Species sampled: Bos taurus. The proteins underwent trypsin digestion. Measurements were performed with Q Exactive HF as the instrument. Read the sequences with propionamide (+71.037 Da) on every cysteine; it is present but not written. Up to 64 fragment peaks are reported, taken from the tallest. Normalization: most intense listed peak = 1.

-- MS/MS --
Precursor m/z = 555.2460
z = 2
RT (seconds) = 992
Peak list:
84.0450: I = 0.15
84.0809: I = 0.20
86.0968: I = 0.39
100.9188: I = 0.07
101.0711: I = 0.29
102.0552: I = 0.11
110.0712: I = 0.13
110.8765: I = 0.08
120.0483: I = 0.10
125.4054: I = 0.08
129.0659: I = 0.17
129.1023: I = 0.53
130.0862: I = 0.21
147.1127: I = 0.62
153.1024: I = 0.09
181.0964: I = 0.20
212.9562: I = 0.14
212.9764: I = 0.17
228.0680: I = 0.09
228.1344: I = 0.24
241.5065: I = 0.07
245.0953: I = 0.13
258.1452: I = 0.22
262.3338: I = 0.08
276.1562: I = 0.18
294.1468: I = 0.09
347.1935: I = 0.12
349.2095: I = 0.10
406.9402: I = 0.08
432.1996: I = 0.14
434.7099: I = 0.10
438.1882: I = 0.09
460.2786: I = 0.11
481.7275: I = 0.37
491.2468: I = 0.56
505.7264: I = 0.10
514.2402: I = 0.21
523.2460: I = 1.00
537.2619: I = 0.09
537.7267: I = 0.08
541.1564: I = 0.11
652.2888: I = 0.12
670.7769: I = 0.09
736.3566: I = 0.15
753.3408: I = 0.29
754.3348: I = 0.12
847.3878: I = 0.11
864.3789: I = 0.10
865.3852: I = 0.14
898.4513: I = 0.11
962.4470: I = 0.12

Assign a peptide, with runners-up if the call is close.
M(+15.99)PEEM(+15.99)LAEK
Assignment confidence: near certain

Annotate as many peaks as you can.
imm E-H2O (84.0450) | imm K-NH3 (84.0809) | imm L/I (86.0968) | imm E (102.0552) | a1+ (120.0483) | y1-H2O+ (129.1023) | y1-NH3+ (130.0862) | y1+ (147.1127) | b2-CH4SO+ (181.0964) | b2+ (245.0953) | y2-H2O+ (258.1452) | y2+ (276.1562) | y3+ (347.1935) | y4+ (460.2786) | y8++ (481.7275) | p-CH4SO++ (523.2460) | y6+ (736.3566) | y7-H2O+ (847.3878) | y7+ (865.3852) | y8-CH4SO+ (898.4513) | y8+ (962.4470)

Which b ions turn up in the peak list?
b2.

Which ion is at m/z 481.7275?
That's y8++ at m/z 481.7275, in other words the last 8 residues (PEEMLAEK), charge 2+.